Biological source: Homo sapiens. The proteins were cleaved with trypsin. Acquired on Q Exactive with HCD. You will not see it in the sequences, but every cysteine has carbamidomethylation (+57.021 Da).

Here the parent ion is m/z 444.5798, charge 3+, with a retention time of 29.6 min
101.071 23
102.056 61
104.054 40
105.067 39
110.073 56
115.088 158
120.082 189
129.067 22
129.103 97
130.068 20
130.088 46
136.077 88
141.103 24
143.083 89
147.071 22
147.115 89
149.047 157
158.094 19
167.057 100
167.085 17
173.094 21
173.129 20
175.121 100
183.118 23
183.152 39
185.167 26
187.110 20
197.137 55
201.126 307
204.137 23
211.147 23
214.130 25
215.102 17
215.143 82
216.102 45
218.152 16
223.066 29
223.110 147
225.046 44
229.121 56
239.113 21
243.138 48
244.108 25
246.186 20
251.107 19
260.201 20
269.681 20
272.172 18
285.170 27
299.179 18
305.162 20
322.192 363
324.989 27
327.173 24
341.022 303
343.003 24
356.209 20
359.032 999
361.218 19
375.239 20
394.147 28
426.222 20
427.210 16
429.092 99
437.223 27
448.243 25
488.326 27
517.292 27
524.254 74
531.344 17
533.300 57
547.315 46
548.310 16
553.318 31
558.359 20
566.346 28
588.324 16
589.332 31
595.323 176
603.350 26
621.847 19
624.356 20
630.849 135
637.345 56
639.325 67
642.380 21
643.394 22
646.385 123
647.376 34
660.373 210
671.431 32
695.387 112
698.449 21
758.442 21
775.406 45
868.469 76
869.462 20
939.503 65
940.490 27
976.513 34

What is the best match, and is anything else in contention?
AAGRPLELSDFR, 99%

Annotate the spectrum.
102.06 [immonium E], 115.09 [a2], 120.08 [immonium F], 143.08 [b2], 158.09 [y1-NH3], 175.12 [y1], 285.17 [internal AGR], 305.16 [y2-NH3], 322.19 [y2], 356.21 [b4], 437.22 [y3], 524.25 [y4], 566.35 [b6], 595.32 [y10++], 621.85 [y11-H2O++], 630.85 [y11++], 637.35 [y5], 695.39 [b7], 976.51 [y8]

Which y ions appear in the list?
y1, y2, y3, y4, y5, y8, y10 and y11.